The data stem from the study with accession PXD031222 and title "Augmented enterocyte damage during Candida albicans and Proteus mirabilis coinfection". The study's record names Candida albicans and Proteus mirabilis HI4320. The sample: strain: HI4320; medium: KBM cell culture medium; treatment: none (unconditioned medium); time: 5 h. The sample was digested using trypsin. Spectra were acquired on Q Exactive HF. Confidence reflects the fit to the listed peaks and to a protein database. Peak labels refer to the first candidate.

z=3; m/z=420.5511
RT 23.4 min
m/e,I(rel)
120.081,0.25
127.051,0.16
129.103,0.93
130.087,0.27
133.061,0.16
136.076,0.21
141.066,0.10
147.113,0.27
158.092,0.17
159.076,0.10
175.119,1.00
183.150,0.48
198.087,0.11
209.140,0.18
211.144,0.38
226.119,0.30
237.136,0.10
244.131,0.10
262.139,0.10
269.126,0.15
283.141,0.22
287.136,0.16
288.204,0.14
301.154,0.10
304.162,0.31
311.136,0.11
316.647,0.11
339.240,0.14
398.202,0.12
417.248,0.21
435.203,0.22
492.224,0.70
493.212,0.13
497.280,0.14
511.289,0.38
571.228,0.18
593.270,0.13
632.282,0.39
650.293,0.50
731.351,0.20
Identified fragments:
mz,ion
141.07,internal GT-H2O
158.09,y1-NH3
159.08,internal GT
175.12,y1
183.15,internal PL-CO
211.14,internal PL
244.13,internal DK
283.14,b3-H2O
287.14,y2-NH3
301.15,b3
304.16,y2
316.65,y6-H2O++
339.24,internal KPL
398.20,b4
435.20,y3
492.22,y4
511.29,b5
593.27,y5
632.28,y6-H2O
650.29,y6
731.35,y7-H2O
Top candidate: GDKPLVGTGMER (secure, 99%)
Modifications: none
Molecular formula: C52H90N16O18S
Calculated monoisotopic mass: 1258.6340 Da
Error: -2.0 ppm
Cleavages seen: 9 of 11
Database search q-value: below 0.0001
Protein: DNA-directed RNA polymerase subunit beta (rpoB, B4EYU9)
Residues: 695-706
Order taken from the database: G1-K3